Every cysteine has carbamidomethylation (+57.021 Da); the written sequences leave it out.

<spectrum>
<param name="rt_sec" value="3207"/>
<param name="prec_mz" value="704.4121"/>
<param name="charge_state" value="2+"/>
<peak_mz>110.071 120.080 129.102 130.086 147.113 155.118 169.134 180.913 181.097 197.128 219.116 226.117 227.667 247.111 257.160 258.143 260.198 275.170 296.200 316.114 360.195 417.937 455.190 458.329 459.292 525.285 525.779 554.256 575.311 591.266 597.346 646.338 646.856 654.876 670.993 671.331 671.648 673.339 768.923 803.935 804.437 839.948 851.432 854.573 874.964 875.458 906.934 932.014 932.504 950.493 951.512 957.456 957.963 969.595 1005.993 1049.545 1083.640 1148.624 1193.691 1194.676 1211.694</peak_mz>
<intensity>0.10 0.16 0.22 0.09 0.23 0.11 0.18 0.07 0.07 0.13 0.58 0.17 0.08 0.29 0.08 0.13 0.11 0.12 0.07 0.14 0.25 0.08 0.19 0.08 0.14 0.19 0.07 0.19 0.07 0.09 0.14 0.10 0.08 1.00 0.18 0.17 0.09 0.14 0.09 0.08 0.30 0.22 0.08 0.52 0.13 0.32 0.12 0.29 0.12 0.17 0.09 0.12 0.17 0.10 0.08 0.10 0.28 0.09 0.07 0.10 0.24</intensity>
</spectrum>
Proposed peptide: VPQNDPVTVVVLK [0.99]
Precursor error: -2.6 ppm
Bond coverage: 10 of 12
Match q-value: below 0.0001
Protein match: Myeloid cell nuclear differentiation antigen (MNDA, P41218)
Stretches of unproven order: P6-T8
Fragment matches:
147.113  y1
260.198  y2
458.329  y4
854.573  y8
969.595  y9
1083.640  y10
1211.694  y11
654.876  y12++
197.128  b2
554.256  b5
851.432  b8
950.493  b9
1049.545  b10
1148.624  b11
129.102  y1-H2O
130.086  y1-NH3
1193.691  y11-H2O
1194.676  y11-NH3
597.346  y11-H2O++
169.134  a2
455.190  internal-PQND

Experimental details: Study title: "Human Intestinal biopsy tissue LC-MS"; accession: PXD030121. Sample organism: Homo sapiens. Sample details: material: colon biopsy tissue; clinical group: severe ulcerative colitis; treatment: none (no infliximab history). Proteins were subjected to digestion with trypsin. Precursors were fragmented using HCD; instrument: Orbitrap Exploris 480.